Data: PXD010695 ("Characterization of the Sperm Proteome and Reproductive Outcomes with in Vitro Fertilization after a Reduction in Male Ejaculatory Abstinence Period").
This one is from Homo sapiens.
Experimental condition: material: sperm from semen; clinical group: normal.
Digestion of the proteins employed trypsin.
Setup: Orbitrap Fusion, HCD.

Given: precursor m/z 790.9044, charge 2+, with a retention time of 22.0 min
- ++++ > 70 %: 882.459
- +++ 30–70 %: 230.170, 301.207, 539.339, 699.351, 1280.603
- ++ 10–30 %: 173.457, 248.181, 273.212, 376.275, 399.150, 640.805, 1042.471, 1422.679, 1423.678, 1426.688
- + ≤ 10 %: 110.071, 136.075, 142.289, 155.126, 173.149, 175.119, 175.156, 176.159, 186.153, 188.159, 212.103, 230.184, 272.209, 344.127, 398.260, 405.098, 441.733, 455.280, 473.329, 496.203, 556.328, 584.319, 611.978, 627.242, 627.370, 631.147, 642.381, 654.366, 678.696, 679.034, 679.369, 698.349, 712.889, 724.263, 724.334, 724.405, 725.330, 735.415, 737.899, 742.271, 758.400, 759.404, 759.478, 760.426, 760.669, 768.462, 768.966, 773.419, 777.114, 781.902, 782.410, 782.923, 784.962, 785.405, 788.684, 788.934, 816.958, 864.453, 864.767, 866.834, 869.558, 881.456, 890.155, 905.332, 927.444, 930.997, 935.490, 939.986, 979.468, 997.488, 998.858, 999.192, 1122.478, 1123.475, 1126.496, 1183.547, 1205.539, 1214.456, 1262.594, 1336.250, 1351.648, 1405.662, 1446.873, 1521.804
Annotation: y1 (376.275), y2 (539.339), y3 (654.366), y4 (785.405), y5 (882.459), y5^2+ (441.733), y6 (997.488), y8 (1183.547), y9 (1280.603), y9^2+ (640.805), b1 (301.207), b2 (398.260), b3 (455.280), b4 (584.319), b5 (699.351), b7 (927.444), b8 (1042.471), b9 (1205.539), y5-H2O (864.453), y6-H2O (979.468), y9-H2O (1262.594), a1 (273.212), a4 (556.328), p-H2O^2+ (781.902), int DPM (344.127), int PGED (399.150), int PGEDP (496.203), int PGEDPM (627.242), imm Y (136.075), whole tag (230.170), p-H2O^2+ isotope (782.410)
Top candidate: [TMT6plex]-APGEDPMDYK[TMT6plex] - high
Chemical formula: C64[13C]8H111N13[15N]2O22S
Precursor error: -1.0 ppm
Share of listed intensity explained: 69%
Bond coverage: 9 of 9
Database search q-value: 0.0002
Taxon: Homo sapiens